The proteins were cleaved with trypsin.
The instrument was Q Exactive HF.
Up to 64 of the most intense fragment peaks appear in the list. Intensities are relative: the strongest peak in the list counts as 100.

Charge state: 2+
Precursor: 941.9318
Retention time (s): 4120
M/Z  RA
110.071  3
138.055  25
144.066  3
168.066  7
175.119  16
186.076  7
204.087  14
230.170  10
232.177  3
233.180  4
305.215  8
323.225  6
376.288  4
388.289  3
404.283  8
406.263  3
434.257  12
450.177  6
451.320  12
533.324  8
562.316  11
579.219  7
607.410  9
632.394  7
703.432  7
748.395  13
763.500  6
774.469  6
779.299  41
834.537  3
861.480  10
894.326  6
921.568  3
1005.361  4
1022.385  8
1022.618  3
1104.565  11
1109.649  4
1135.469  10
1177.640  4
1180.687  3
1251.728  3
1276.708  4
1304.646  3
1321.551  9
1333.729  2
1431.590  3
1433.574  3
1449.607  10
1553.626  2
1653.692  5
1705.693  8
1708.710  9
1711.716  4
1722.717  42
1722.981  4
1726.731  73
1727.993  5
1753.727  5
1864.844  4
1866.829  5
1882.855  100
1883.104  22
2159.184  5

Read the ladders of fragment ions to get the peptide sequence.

The 2+ precursor at m/z 941.9318 corresponds to a neutral mass of 1881.849 Da.

Series: y; read from: C-terminus; start: water plus a proton (19.018):
y1 175.119: +156.101 = R
y3 450.177: +275.058 = perhaps C(+57.02) + D (order unknown)
y4 579.219: +129.042 = E
y6 779.299: +200.080 = perhaps A + E (order unknown)
y7 894.326: +115.027 = D
y8 1022.385: +128.059 = Q
y9 1135.469: +113.084 = L/I
y10 1321.551: +186.082 = W
y11 1449.607: +128.056 = Q
Last y -> MH+ (whole peptide): 433.25 = E with the terminal +304.21

Reading from the N-terminal end, the b series starts at a proton (1.007):
b1 434.257: +433.250 = E with the terminal +304.21
b2 562.316: +128.059 = Q
b3 748.395: +186.079 = W
b4 861.480: +113.085 = L/I
b6 1104.565: +243.085 = perhaps D + Q, or E + N, or G + W (order unknown)
b8 1304.646: +200.081 = perhaps A + E (order unknown)

What the steps support is [TMTpro]-EQWLQD{200.081}E{275.058}R; they leave the rest open. L stands for leucine or isoleucine, which have the same mass.

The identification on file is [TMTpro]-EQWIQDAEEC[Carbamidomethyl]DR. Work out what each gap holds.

200.081 = AE (calculated 200.080)
275.058 = C[Carbamidomethyl]D (calculated 275.058)
Peptide mass: 1881.849 Da (calculated).

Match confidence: very high
Fragment assignments:
- precursor, 1882.855
- y6, 779.299
- y1, 175.119
- b3, 748.395
- b1, 434.257
- b6, 1104.565
- b2, 562.316
- b4, 861.480
- y11, 1449.607
- y9, 1135.469
- y10, 1321.551
- y8, 1022.385
- cleaved tag, 305.215
- y4, 579.219
- y3, 450.177
- y7, 894.326
- y8-NH3, 1005.361
- a1, 406.263
- y11-H2O, 1431.590
- b8, 1304.646